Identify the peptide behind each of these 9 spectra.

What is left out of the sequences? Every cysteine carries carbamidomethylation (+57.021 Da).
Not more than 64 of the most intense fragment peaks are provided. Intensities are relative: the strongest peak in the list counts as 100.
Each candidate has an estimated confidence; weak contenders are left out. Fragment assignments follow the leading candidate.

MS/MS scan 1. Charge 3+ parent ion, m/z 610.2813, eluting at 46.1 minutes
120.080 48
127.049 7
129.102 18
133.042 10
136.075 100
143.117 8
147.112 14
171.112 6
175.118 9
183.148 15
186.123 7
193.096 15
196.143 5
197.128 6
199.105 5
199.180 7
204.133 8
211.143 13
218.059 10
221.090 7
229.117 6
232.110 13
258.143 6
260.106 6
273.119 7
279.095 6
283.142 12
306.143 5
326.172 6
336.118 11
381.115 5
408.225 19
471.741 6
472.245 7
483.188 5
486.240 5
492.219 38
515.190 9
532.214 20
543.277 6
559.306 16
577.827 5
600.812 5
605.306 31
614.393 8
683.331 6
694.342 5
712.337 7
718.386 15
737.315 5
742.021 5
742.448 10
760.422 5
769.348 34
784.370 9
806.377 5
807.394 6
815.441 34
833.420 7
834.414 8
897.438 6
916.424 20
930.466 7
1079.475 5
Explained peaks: 147.112 y1, 492.219 y4, 605.306 y5, 718.386 y6, 815.441 y7, 408.225 y7++, 930.466 y8, 260.106 b2, 532.214 b5, 129.102 y1-H2O, 258.143 y2-NH3, 515.190 b5-NH3, 133.042 a1, 232.110 a2, 143.117 int IG-CO, 171.112 int IG, 183.148 int PL-CO, 193.096 int GY-CO, 211.143 int PL, 218.059 int GC, 221.090 int GY, 273.119 int SNA, 279.095 int YD, 336.118 int GYD, 483.188 int FGYD, 120.080 immonium F, 136.075 immonium Y
First choice: CVSNAFGYDPLIGCQK
Match probability: 99%
Molecular formula: C79H121N21O25S2
Theoretical neutral mass: 1827.8284 Da
Precursor mass error: -3.5 ppm
Intensity explained: 63%
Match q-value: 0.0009
From protein: Laminin-like protein epi-1 (epi-1, Q21313)
Organism: Caenorhabditis elegans
Measured neutral mass: 1827.822 Da

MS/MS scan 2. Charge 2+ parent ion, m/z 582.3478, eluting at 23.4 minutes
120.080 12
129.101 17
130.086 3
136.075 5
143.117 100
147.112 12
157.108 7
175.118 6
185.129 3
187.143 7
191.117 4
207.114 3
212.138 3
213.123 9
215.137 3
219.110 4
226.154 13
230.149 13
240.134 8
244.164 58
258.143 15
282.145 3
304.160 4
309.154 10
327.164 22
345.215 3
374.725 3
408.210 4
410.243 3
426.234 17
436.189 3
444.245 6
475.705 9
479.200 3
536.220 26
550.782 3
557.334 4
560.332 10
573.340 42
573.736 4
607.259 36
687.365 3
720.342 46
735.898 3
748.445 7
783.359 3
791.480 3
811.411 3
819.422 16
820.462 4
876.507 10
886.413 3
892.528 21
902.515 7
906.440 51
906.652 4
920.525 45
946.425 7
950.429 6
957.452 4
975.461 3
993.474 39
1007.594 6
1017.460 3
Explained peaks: 147.112 y1, 244.164 y2, 345.215 y3, 1007.594 y11, 748.445 b8, 374.725 b8++, 410.243 b9++, 920.525 b10, 129.101 y1-H2O, 130.086 y1-NH3, 226.154 y2-H2O, 892.528 y10-H2O, 560.332 b6-H2O, 902.515 b10-H2O, 573.340 precursor-H2O++, 327.164 int GATP
First choice: RPPGLGLGATPK
Match probability: 90%
Molecular formula: C52H90N16O14
Theoretical neutral mass: 1162.6822 Da
Precursor mass error: -1.0 ppm
Intensity explained: 33%
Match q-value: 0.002
From protein: G-patch domain and KOW motifs-containing protein homolog 1 (gkow-1, Q21924)
Organism: Caenorhabditis elegans
Measured neutral mass: 1162.681 Da

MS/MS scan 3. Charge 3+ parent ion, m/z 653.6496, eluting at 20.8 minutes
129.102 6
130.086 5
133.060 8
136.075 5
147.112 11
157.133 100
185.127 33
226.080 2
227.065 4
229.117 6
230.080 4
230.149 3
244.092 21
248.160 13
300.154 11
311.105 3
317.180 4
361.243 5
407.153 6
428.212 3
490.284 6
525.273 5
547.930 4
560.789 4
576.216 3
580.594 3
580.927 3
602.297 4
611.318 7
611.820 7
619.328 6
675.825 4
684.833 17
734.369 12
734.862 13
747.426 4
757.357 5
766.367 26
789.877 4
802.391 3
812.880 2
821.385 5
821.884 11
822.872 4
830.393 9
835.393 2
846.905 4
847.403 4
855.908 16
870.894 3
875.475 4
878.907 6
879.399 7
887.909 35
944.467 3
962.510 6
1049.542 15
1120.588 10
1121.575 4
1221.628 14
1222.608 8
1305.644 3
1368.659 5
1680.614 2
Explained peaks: 147.112 y1, 248.160 y2, 361.243 y3, 490.284 y4, 619.328 y5, 747.426 y6, 875.475 y7, 962.510 y8, 1049.542 y9, 525.273 y9++, 1120.588 y10, 560.789 y10++, 1221.628 y11, 611.318 y11++, 1368.659 y12, 684.833 y12++, 766.367 y13++, 830.393 y14++, 887.909 y15++, 185.127 b2, 300.154 b3, 428.212 b4, 129.102 y1-H2O, 130.086 y1-NH3, 230.149 y2-H2O, 602.297 y5-NH3, 675.825 y12-H2O++, 734.369 y13-CH4SO++, 757.357 y13-H2O++, 821.385 y14-H2O++, 821.884 y14-NH3++, 855.908 y15-CH4SO++, 878.907 y15-H2O++, 879.399 y15-NH3++, 157.133 a2, 229.117 int LD, 244.092 int DQ, 311.105 int YM(+15.99), 407.153 int DQY, 136.075 immonium Y, 611.820 y11++ iso1
First choice: ALDQYM(+15.99)TASSQKEELTK
Match probability: 99%
Molecular formula: C82H135N21O32S
Theoretical neutral mass: 1957.9303 Da
Precursor mass error: -1.7 ppm
Intensity explained: 84%
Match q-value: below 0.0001
From protein: Structural maintenance of chromosomes protein 3 (smc-3, B2FDA8)
Organism: Caenorhabditis elegans
Measured neutral mass: 1957.927 Da

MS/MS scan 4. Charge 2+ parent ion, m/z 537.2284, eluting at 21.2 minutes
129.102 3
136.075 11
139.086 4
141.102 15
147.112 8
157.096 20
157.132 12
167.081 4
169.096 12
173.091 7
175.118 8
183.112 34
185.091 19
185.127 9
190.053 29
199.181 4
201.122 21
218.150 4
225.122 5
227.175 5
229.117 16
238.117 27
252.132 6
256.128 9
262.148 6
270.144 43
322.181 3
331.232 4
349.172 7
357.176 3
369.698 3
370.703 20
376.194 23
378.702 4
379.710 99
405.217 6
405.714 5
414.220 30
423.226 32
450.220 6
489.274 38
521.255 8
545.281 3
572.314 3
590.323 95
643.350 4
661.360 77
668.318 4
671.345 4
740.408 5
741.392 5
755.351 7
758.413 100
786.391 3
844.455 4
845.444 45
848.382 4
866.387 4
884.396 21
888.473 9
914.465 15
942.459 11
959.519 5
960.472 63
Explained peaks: 147.112 y1, 349.172 y3, 450.220 y4, 521.255 y5, 668.318 y6, 755.351 y7, 884.396 y8, 190.053 b1, 129.102 y1-H2O, 866.387 y8-H2O
First choice: (+42.01)-M(+15.99)ESFATSDK
Match probability: 90%
Molecular formula: C44H68N10O19S
Theoretical neutral mass: 1072.4383 Da
Precursor mass error: +3.7 ppm
Intensity explained: 8%
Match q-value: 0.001
From protein: Regulator of microtubule dynamics protein 1 (rmd-1, P34560)
Organism: Caenorhabditis elegans
Measured neutral mass: 1072.442 Da

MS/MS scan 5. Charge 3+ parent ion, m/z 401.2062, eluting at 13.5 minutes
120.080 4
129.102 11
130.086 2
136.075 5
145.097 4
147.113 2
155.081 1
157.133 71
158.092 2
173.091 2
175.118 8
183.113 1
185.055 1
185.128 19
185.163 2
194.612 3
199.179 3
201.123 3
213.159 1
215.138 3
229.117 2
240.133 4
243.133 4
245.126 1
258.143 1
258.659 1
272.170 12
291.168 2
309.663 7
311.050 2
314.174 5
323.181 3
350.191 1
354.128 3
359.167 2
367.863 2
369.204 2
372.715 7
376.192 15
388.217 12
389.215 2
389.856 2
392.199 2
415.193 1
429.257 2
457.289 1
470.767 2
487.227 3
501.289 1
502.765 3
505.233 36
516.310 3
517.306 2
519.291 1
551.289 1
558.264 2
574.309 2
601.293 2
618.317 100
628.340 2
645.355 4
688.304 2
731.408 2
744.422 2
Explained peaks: 147.113 y1, 291.168 y3, 388.217 y4, 194.612 y4++, 516.310 y5, 258.659 y5++, 645.355 y6, 323.181 y6++, 744.422 y7, 372.715 y7++, 429.257 y8++, 129.102 y1-H2O, 130.086 y1-NH3, 314.174 y6-H2O++
First choice: NDDLVEKPGSK
Match probability: 90%
Molecular formula: C50H84N14O20
Theoretical neutral mass: 1200.5986 Da
Precursor mass error: -1.5 ppm
Intensity explained: 14%
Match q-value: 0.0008
From protein: Beta-lactamase-related domain-containing protein (lact-9, O62481)
Organism: Caenorhabditis elegans
Measured neutral mass: 1200.597 Da

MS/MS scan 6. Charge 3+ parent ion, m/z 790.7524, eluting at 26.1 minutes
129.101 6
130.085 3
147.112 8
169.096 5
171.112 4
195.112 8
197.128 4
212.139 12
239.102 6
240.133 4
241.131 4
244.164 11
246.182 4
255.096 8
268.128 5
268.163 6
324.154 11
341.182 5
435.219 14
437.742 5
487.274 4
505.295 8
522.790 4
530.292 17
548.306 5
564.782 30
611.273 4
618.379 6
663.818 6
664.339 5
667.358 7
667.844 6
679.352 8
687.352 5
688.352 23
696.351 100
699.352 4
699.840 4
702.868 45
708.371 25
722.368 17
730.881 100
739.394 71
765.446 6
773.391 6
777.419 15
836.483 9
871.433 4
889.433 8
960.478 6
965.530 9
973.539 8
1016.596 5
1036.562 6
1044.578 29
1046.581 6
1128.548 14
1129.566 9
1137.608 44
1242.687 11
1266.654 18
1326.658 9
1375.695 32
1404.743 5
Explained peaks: 147.112 y1, 530.292 y5, 688.352 y7, 889.433 y9, 960.478 y10, 1128.548 y12, 564.782 y12++, 1326.658 y14, 699.352 y15++, 777.419 b7, 437.742 b8++, 973.539 b9, 487.274 b9++, 1044.578 b10, 522.790 b10++, 1242.687 b12, 129.101 y1-H2O, 130.085 y1-NH3, 871.433 y9-H2O, 241.131 b2-NH3, 240.133 int PAA, 268.163 int PVA, 341.182 int TPAA
First choice: TRPPPVEPVAPTPAASNGTPASQK
Match probability: 90%
Molecular formula: C103H168N30O34
Theoretical neutral mass: 2369.2339 Da
Precursor mass error: +0.6 ppm
Intensity explained: 25%
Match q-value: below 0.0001
From protein: DIOX_N domain-containing protein (lin-40, O61907)
Organism: Caenorhabditis elegans
Measured neutral mass: 2369.235 Da

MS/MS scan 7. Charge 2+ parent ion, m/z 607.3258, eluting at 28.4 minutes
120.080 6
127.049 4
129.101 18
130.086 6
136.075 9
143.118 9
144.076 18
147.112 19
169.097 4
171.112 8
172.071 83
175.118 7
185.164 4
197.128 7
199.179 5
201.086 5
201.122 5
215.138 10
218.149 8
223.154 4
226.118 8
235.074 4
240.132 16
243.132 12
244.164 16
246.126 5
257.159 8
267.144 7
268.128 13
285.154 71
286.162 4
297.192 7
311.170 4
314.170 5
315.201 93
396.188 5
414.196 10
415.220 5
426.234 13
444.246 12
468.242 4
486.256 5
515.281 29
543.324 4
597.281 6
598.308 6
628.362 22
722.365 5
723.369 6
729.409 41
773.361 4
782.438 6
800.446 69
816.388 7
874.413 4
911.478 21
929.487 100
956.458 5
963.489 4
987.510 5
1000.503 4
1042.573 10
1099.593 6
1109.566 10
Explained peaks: 147.112 y1, 218.149 y2, 315.201 y3, 444.246 y4, 515.281 y5, 628.362 y6, 729.409 y7, 800.446 y8, 929.487 y9, 1042.573 y10, 1099.593 y11, 172.071 b2, 285.154 b3, 414.196 b4, 129.101 y1-H2O, 130.086 y1-NH3, 201.122 y2-NH3, 297.192 y3-H2O, 426.234 y4-H2O, 782.438 y8-H2O, 911.478 y9-H2O, 267.144 b3-H2O, 268.128 b3-NH3, 396.188 b4-H2O, 144.076 a2, 257.159 a3, 143.118 int GL-CO, 169.097 int PA, 171.112 int GL, 197.128 int TI-H2O, 201.086 int EA, 215.138 int TI, 243.132 int LE, 314.170 int LEA, 415.220 int LEAT
First choice: NGLEATIAEPAK
Match probability: 99%
Molecular formula: C52H88N14O19
Theoretical neutral mass: 1212.6350 Da
Precursor mass error: +1.7 ppm
Intensity explained: 81%
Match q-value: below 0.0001
From protein: SAP domain-containing protein (acin-1, P91156)
Organism: Caenorhabditis elegans
Measured neutral mass: 1212.637 Da

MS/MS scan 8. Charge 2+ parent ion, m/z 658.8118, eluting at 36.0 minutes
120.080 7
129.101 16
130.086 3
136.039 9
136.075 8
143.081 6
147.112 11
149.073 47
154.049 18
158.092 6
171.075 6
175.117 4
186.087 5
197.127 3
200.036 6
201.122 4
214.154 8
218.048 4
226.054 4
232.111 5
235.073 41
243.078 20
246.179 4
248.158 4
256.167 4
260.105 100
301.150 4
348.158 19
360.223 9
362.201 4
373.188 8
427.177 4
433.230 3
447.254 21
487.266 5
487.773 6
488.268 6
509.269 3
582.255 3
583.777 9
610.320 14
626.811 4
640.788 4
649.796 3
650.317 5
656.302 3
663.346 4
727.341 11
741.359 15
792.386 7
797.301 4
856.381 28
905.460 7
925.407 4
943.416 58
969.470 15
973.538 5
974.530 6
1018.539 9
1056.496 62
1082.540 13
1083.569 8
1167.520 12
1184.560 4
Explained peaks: 147.112 y1, 248.158 y2, 362.201 y3, 509.269 y4, 656.302 y5, 727.341 y6, 856.381 y7, 969.470 y8, 1082.540 y9, 235.073 b2, 348.158 b3, 129.101 y1-H2O, 130.086 y1-NH3, 663.346 y6-CH4SO, 792.386 y7-CH4SO, 171.075 b2-CH4SO, 626.811 precursor-CH4SO++, 120.080 immonium F
First choice: SM(+15.99)LLEAM(+15.99)FNTK
Match probability: 99%
Molecular formula: C56H93N13O19S2
Theoretical neutral mass: 1315.6152 Da
Precursor mass error: -4.7 ppm
Intensity explained: 26%
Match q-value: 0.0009
From protein: Exportin-2 (xpo-2, Q965V4)
Organism: Caenorhabditis elegans
Measured neutral mass: 1315.609 Da
Likely interfering peptide: MQISDMYSNVK [z=2] - 246.179 y2, 260.105 b2, 360.223 y3, 373.188 b3, 447.254 y4, 610.320 y5, 741.359 y6, 943.416 y8, 1056.496 y9, 1184.560 y10

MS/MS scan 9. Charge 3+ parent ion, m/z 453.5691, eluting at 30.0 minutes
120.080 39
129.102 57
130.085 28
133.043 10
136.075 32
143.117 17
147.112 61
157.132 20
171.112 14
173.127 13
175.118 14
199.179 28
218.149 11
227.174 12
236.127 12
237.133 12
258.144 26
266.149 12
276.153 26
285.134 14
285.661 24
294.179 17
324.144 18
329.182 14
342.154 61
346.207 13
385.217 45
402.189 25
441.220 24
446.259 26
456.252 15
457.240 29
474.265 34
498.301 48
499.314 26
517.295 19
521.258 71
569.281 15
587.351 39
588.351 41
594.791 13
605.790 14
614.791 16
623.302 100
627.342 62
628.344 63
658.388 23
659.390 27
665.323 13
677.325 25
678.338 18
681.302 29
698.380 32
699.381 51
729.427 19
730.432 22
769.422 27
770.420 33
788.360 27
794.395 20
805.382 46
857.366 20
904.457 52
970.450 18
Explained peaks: 147.112 y1, 276.153 y2, 446.259 y4, 517.295 y5, 677.325 y6, 805.382 y7, 904.457 y8, 521.258 y9++, 594.791 y10++, 623.302 y11++, 171.112 b2, 970.450 b9, 129.102 y1-H2O, 130.085 y1-NH3, 258.144 y2-H2O, 788.360 y7-NH3, 614.791 y11-NH3++, 143.117 a2, 342.154 int GFH, 441.220 int GFHV, 120.080 immonium F, 133.043 immonium C(cam)
First choice: IGFHVQCAGIEK
Match probability: 99%
Molecular formula: C60H95N17O17S
Theoretical neutral mass: 1357.6813 Da
Precursor mass error: +3.1 ppm
Intensity explained: 42%
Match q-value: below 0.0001
From protein: Kinetochore protein ndc-80 (ndc-80, Q17635)
Organism: Caenorhabditis elegans
Measured neutral mass: 1357.685 Da

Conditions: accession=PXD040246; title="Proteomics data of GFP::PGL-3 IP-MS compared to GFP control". Species sampled: Caenorhabditis elegans. The protease here was trypsin. Spectra from Orbitrap Exploris 480, fragmentation method HCD.